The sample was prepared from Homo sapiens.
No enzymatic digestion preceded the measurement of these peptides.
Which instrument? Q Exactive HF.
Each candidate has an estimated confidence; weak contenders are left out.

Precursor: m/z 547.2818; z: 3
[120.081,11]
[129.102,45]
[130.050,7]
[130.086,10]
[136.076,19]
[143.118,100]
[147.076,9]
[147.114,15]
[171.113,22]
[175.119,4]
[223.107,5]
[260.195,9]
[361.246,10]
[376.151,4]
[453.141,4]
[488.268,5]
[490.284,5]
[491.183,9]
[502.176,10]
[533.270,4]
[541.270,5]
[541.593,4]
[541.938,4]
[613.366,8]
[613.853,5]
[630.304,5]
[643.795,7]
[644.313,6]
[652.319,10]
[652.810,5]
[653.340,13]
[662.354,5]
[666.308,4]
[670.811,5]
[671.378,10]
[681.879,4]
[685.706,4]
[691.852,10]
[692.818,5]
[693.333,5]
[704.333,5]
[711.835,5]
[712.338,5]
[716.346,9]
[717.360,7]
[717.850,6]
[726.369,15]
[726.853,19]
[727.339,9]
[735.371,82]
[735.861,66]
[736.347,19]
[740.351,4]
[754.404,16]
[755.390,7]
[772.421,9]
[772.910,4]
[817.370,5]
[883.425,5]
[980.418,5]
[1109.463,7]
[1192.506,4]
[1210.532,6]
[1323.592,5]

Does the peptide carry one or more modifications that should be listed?
None.

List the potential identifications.
GLSTRNQETYETLK
Confidence in the match: 0.99

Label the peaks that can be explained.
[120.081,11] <?>
[129.102,45] <y1-H2O>
[130.050,7] <?>
[130.086,10] <y1-NH3>
[136.076,19] <Imm-Y>
[143.118,100] <a2>
[147.076,9] <?>
[147.114,15] <y1>
[171.113,22] <b2>
[175.119,4] <?>
[223.107,5] <?>
[260.195,9] <y2>
[361.246,10] <y3>
[376.151,4] <?>
[453.141,4] <?>
[488.268,5] <?>
[490.284,5] <y4>
[491.183,9] <?>
[502.176,10] <?>
[533.270,4] <?>
[541.270,5] <precursor-H2O+++>
[541.593,4] <?>
[541.938,4] <?>
[613.366,8] <?>
[613.853,5] <?>
[630.304,5] <?>
[643.795,7] <?>
[644.313,6] <?>
[652.319,10] <?>
[652.810,5] <?>
[653.340,13] <y5>
[662.354,5] <?>
[666.308,4] <?>
[670.811,5] <?>
[671.378,10] <?>
[681.879,4] <?>
[685.706,4] <?>
[691.852,10] <y11++>
[692.818,5] <?>
[693.333,5] <?>
[704.333,5] <?>
[711.835,5] <?>
[712.338,5] <?>
[716.346,9] <?>
[717.360,7] <?>
[717.850,6] <?>
[726.369,15] <y12-H2O++>
[726.853,19] <y12-NH3++>
[727.339,9] <?>
[735.371,82] <y12++>
[735.861,66] <?>
[736.347,19] <?>
[740.351,4] <?>
[754.404,16] <y6>
[755.390,7] <?>
[772.421,9] <?>
[772.910,4] <?>
[817.370,5] <?>
[883.425,5] <y7>
[980.418,5] <?>
[1109.463,7] <?>
[1192.506,4] <?>
[1210.532,6] <?>
[1323.592,5] <?>

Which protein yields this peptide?
High affinity immunoglobulin epsilon receptor subunit gamma (FCER1G, P30273), residues 67 to 80.

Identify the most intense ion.
m/z 143.118 represents a2, namely the first 2 residues (GL), charge 1+, minus CO.

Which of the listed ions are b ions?
b2.

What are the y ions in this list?
y1, y2, y3, y4, y5, y6, y7, y11 and y12.